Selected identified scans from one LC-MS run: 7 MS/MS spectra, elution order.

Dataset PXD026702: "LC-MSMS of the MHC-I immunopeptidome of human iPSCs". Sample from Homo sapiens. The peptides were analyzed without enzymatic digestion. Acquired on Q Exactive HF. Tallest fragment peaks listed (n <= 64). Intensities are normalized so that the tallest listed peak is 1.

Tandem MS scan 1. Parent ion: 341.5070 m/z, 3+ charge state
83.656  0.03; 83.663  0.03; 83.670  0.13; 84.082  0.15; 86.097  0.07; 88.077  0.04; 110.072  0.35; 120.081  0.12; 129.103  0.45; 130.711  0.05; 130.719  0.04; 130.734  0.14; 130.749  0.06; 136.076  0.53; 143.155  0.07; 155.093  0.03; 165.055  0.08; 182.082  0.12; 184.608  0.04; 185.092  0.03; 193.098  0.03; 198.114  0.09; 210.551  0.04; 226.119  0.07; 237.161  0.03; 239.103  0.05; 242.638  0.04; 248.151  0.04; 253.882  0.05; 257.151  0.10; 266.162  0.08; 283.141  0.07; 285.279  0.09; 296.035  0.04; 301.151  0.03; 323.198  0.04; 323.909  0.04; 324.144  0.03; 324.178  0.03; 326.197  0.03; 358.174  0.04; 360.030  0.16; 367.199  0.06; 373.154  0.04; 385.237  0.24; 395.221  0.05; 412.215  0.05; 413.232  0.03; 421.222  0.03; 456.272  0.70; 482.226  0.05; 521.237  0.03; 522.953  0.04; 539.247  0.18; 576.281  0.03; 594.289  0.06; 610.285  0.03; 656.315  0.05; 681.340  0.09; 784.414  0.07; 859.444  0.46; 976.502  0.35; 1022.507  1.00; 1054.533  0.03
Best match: HKFAGDKGY (99%)
Precursor mass error: +1.0 ppm | Share of listed intensity explained: 47%
Interpreted peaks: 1022.507 is precursor; 136.076 is imm. Y; 110.072 is imm. H; 385.237 is a3; 539.247 is y5; 84.082 is imm. K-NH3; 120.081 is imm. F; 182.082 is y1; 198.114 is b3-H2O++; 266.162 is b2; 784.414 is b7; 367.199 is y3; 412.215 is b8-H2O++; 482.226 is y4; 395.221 is b3-H2O; 656.315 is b6; 239.103 is y2; 248.151 is b2-H2O; 358.174 is internal GDKG; 242.638 is b4++; 610.285 is y6; 301.151 is internal GDK; 413.232 is b3; 421.222 is b8++; 521.237 is y5-H2O

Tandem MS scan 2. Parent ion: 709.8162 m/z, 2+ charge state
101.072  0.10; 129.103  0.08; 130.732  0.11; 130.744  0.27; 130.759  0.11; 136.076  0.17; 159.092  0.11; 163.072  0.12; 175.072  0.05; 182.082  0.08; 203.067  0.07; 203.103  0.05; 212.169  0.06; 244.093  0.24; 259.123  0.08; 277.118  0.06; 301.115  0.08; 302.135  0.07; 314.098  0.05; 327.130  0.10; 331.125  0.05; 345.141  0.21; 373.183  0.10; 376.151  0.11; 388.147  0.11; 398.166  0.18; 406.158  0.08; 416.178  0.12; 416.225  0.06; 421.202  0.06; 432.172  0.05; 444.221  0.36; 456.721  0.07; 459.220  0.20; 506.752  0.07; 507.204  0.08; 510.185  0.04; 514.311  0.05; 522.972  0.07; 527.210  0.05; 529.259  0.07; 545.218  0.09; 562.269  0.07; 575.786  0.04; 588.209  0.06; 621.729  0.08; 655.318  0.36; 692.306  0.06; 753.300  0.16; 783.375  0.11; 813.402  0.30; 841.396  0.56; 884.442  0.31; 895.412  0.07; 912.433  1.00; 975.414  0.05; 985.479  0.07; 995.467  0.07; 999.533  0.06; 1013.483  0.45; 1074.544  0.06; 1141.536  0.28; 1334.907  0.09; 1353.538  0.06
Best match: RSEAPNWATQDSG (99%)
Precursor mass error: -3.1 ppm | Share of listed intensity explained: 65%
Interpreted peaks: 912.433 is b8; 841.396 is b7; 1013.483 is b9; 444.221 is b4; 655.318 is b6; 884.442 is a8; 813.402 is a7; 1141.536 is b10; 244.093 is internal QD; 345.141 is internal TQD; 163.072 is y2; 416.178 is internal ATQD; 388.147 is y4-H2O; 159.092 is imm. W; 373.183 is b3; 327.130 is internal TQD-H2O; 101.072 is imm. Q; 507.204 is y5; 406.158 is y4; 562.269 is b10-H2O++; 995.467 is b9-H2O; 203.067 is internal DS; 456.721 is b8++; 895.412 is b8-NH3; 421.202 is b7++; 416.225 is a4; 975.414 is y9; 331.125 is internal QDS; 175.072 is internal DS-CO; 432.172 is internal TQDS

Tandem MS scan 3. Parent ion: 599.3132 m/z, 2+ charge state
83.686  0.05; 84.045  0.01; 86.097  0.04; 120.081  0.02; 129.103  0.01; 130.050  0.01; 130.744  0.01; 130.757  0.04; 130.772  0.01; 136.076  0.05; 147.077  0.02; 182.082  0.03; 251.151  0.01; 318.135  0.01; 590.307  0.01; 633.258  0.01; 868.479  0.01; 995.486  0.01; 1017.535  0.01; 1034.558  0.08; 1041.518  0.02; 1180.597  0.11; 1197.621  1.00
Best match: RQLPRFSMY (90%)
Precursor mass error: -0.5 ppm | Share of listed intensity explained: 75%
Interpreted peaks: 1197.621 is precursor; 136.076 is imm. Y; 86.097 is imm. L/I; 182.082 is y1; 120.081 is imm. F; 1041.518 is y8; 590.307 is precursor-H2O++; 84.045 is imm. Q-NH3; 868.479 is b7-NH3

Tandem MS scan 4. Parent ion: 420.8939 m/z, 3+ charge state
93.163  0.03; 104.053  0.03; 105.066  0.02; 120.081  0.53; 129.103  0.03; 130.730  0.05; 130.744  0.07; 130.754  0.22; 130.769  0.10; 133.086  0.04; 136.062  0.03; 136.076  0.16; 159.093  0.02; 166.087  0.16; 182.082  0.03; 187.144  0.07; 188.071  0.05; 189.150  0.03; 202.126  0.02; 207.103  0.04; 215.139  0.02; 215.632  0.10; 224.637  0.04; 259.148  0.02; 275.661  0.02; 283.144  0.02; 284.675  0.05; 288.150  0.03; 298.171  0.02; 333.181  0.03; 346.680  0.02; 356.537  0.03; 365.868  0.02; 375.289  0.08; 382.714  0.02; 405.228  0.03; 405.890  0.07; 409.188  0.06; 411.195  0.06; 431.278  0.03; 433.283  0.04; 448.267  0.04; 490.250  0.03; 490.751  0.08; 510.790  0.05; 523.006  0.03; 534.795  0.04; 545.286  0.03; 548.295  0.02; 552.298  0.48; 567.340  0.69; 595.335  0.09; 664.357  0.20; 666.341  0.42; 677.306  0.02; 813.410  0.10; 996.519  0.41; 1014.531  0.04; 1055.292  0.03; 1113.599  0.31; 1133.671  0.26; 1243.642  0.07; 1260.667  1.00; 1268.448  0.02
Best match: RKYFNMRVF (99%)
Precursor mass error: +0.1 ppm | Share of listed intensity explained: 62%
Interpreted peaks: 1260.667 is precursor; 567.340 is a4; 120.081 is imm. F; 552.298 is y4; 666.341 is y5; 996.519 is b7; 136.076 is imm. Y; 166.087 is y1; 813.410 is y6; 215.632 is b3-H2O++; 595.335 is b4; 448.267 is b3; 224.637 is b3++; 104.053 is imm. M; 490.250 is b7-NH3++; 298.171 is b4++; 548.295 is b8++; 346.680 is b5-NH3++

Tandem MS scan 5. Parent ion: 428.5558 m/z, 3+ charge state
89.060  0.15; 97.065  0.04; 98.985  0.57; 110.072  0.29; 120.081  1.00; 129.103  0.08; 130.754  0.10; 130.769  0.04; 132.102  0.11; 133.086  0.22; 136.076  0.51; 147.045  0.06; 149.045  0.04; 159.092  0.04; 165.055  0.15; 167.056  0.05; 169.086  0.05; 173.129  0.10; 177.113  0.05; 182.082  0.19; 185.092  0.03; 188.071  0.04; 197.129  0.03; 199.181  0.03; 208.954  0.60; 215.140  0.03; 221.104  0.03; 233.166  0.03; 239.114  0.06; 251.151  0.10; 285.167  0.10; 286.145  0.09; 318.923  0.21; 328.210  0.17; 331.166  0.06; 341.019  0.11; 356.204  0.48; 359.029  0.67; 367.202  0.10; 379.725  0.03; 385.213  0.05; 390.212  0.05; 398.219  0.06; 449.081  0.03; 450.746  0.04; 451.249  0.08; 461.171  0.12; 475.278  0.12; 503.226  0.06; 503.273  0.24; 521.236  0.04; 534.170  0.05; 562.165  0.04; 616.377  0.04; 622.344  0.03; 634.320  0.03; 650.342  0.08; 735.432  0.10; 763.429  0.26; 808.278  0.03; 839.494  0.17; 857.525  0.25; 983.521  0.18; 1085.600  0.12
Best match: RQAFFLHTTY (99%)
Precursor mass error: -0.2 ppm | Share of listed intensity explained: 46%
Interpreted peaks: 120.081 is imm. F; 136.076 is imm. Y; 356.204 is b3; 110.072 is imm. H; 763.429 is b6; 503.273 is b4; 182.082 is y1; 983.521 is b8-H2O; 328.210 is a3; 475.278 is a4; 285.167 is b2; 251.151 is internal LH; 735.432 is a6; 650.342 is b5; 398.219 is internal FLH; 503.226 is y4-H2O; 239.114 is internal HT; 450.746 is b7++; 521.236 is y4; 634.320 is y5; 622.344 is a5; 221.104 is internal HT-H2O

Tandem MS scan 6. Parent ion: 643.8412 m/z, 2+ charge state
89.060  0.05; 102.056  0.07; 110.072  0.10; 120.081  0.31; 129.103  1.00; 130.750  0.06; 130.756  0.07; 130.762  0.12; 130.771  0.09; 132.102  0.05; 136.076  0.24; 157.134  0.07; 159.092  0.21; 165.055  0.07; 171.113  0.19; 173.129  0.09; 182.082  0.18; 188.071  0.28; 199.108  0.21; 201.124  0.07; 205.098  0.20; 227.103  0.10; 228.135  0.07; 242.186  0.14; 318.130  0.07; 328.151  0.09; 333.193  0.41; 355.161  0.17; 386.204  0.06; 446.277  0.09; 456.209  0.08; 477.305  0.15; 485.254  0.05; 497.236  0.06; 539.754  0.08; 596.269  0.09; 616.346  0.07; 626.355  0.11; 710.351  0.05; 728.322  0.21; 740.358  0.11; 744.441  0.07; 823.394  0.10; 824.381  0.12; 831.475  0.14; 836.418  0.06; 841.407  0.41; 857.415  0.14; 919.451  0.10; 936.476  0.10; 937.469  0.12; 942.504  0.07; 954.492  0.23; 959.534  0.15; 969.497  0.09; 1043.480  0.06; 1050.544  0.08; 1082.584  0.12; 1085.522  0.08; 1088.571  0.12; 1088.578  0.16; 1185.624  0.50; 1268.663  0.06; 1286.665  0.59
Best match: TPEQSANLLKW (99%)
Precursor mass error: +0.9 ppm | Share of listed intensity explained: 48%
Interpreted peaks: 1185.624 is y10; 841.407 is b8; 333.193 is y2; 954.492 is b9; 159.092 is imm. W; 728.322 is b7; 199.108 is b2; 205.098 is y1; 171.113 is a2; 355.161 is internal PEQ; 959.534 is y8; 242.186 is internal LK; 831.475 is y7; 1082.584 is b10; 1088.571 is y9; 937.469 is b9-NH3; 824.381 is b8-NH3; 227.103 is internal PE; 936.476 is b9-H2O; 823.394 is b8-H2O; 596.269 is b6-H2O; 446.277 is y3; 328.151 is b3; 456.209 is b4; 228.135 is internal NL; 744.441 is y6; 942.504 is y8-NH3; 102.056 is imm. E; 386.204 is internal SANL

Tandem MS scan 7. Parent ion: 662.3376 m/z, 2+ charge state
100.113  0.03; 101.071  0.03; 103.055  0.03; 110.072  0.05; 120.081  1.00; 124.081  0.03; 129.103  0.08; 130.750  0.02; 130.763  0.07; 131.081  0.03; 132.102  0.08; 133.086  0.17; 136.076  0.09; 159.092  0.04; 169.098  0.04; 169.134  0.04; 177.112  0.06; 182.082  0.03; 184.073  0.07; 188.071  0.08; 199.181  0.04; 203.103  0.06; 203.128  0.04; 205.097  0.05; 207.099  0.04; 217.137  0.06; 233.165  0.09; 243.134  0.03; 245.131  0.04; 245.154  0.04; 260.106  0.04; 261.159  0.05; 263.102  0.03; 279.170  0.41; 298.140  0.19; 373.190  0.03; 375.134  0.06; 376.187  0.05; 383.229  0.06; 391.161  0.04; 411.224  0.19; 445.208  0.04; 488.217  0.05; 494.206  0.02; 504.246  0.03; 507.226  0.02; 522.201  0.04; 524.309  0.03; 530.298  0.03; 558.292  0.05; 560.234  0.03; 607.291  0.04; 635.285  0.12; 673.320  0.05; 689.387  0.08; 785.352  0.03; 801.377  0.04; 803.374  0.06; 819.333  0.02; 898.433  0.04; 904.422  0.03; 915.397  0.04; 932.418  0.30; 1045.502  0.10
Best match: IMQDFPAEIFL (99%)
Precursor mass error: +2.0 ppm | Share of listed intensity explained: 65%
Interpreted peaks: 120.081 is imm. F; 279.170 is y2; 932.418 is b8; 298.140 is internal PAE; 411.224 is internal PAEI; 635.285 is b5; 1045.502 is b9; 132.102 is y1; 689.387 is y6; 803.374 is b7; 375.134 is internal MQD; 217.137 is a2; 558.292 is internal PAEIF; 488.217 is b4; 261.159 is y2-H2O; 522.201 is internal MQDF; 607.291 is a5; 391.161 is internal QDF; 915.397 is b8-NH3; 260.106 is internal MQ; 169.098 is internal PA; 445.208 is internal FPAE; 245.131 is b2; 243.134 is internal EI; 101.071 is imm. Q; 263.102 is internal DF; 904.422 is a8; 373.190 is b3